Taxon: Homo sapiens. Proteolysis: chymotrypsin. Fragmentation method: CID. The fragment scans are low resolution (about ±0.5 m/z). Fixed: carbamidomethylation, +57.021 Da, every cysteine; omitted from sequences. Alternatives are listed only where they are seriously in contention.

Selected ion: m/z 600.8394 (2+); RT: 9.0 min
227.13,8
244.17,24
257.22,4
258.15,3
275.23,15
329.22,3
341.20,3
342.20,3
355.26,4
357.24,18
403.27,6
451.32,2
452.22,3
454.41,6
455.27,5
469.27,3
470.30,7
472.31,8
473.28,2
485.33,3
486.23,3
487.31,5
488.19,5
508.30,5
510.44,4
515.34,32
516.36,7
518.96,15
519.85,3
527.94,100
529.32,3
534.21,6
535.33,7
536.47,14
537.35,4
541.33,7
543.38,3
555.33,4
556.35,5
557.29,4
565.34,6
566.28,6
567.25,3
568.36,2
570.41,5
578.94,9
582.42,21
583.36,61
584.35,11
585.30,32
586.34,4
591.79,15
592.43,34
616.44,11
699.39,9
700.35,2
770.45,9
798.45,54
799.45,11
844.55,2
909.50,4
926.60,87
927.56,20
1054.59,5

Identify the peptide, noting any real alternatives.
RAEIDNVKKQ - 99%

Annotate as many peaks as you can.
- b9(2+), 527.94
- b8, 926.60
- b7, 798.45
- b5, 585.30
- b8 iso1, 927.56
- b3, 357.24
- y2, 275.23
- parent-H2O(2+), 591.79
- b9-H2O(2+), 518.96
- y5, 616.44
- b7 iso1, 799.45
- b6, 699.39
- a7, 770.45
- b4, 470.30
- y3, 403.27
- b9, 1054.59
- y8(2+), 487.31
- b5 iso1, 586.34
- y2-H2O, 257.22
- b8-NH3, 909.50
- y4-NH3, 485.33
- a3, 329.22
- b4-H2O, 452.22
- b6 iso1, 700.35
- y7, 844.55

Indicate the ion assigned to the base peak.
At m/z 527.94 the ion is b9(2+), which denotes the first 9 residues (RAEIDNVKK), charge 2+.